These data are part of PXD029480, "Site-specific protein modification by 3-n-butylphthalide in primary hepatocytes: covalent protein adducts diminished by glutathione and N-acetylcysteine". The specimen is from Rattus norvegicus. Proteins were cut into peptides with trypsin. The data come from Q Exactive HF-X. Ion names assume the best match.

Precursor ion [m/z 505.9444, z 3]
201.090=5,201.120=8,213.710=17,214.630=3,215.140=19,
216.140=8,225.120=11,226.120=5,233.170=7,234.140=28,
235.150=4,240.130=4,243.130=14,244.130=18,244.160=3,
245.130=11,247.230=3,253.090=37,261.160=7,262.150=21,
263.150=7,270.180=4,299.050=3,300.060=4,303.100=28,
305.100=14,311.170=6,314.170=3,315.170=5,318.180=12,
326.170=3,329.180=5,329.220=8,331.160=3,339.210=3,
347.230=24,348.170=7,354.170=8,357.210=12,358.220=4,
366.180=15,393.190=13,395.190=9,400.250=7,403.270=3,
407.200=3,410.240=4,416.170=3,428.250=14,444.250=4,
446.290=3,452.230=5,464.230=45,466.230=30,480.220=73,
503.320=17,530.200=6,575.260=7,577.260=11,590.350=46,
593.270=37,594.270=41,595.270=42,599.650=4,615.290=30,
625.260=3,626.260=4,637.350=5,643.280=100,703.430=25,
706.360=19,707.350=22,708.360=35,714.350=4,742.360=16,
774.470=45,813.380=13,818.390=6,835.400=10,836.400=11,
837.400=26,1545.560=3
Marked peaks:
| m/z | ion |
|---|---|
| 347.230 | y3 |
| 446.290 | y4 |
| 503.320 | y5 |
| 590.350 | y6 |
| 703.430 | y7 |
| 774.470 | y8 |
| 253.090 | b2 |
| 366.180 | b3 |
| 480.220 | b4 |
| 643.280 | b5 |
| 742.360 | b6 |
| 813.380 | b7 |
| 407.200 | b7(2+) |
| 329.220 | y3-H2O |
| 215.140 | y4-NH3(2+) |
| 348.170 | b3-H2O |
| 626.260 | b5-NH3 |
| 615.290 | a5 |
| 226.120 | internal SGV-H2O |
| 244.130 | internal SGV |
| 270.180 | internal GVL |
| 329.180 | internal ALSG |
| 357.210 | internal LSGV |
Proposed sequence: HDINYVALSGVLSK - secure
Chemical formula: C68H110N18O21 | Calculated mass: 1514.8093 Da | Intensity explained: 44% | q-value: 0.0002 | Source protein: Alpha-methylacyl-CoA racemase (Amacr, P70473) | Position in protein: 122-135 | Neutral mass: 1514.811 Da | Residues whose order the peaks leave open: H1-D2, L12-K14